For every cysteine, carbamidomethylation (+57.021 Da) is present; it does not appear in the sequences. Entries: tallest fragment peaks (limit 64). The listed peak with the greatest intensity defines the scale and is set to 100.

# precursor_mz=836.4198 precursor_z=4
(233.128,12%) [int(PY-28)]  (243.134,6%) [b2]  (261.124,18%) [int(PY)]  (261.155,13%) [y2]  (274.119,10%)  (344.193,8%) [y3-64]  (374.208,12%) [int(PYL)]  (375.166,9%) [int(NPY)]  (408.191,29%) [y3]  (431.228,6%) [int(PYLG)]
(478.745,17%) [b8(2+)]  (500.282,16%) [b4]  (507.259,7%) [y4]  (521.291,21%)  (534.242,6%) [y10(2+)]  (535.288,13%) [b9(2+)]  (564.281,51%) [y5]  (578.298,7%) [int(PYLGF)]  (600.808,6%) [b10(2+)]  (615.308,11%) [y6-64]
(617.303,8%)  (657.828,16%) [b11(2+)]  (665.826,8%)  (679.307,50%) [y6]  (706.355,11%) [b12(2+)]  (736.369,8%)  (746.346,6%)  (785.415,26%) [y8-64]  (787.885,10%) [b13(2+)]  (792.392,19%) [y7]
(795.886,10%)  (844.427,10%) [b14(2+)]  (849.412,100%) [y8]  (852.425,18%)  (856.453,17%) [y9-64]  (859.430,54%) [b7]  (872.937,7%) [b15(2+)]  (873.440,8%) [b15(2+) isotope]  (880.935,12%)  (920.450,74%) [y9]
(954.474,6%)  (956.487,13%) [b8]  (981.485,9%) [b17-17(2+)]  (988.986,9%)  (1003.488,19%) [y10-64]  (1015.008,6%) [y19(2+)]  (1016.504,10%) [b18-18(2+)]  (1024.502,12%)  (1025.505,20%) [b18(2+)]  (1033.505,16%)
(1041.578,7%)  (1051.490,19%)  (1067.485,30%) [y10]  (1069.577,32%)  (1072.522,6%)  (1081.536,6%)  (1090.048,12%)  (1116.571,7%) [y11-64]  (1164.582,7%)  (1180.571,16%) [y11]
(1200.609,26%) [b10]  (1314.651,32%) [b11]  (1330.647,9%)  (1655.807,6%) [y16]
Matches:
  IETRFPDPLMNPYLGFSALLM(+15.99)AGLDGVM(+15.99)NK: high, 99%
Modifications: oxidation on M21 and oxidation on M28 | Theoretical neutral mass: 3341.6498 Da | Error: +0.1 ppm | Intensity explained: 77% | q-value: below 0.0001 | Source protein: Glutamine synthetase (glnA1, Q0K990) | Protein positions: 359-388 | Residues the ladder does not order: I1-E2, T3-R4, F5-D7, F16-A18, N29-K30

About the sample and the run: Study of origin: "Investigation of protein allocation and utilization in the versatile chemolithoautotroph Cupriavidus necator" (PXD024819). The sample originates from Cupriavidus necator H16. Sample details: strain: H16 (DSM 428); genome: GCA_000009285.2; material: whole cells; setting: chemostat steady state; medium: minimal medium, ammonium limitation (fructose carbon source); dilution rate: 0.25 per hour. Proteolysis: trypsin. The instrument was Q Exactive HF, and the fragmentation method was HCD.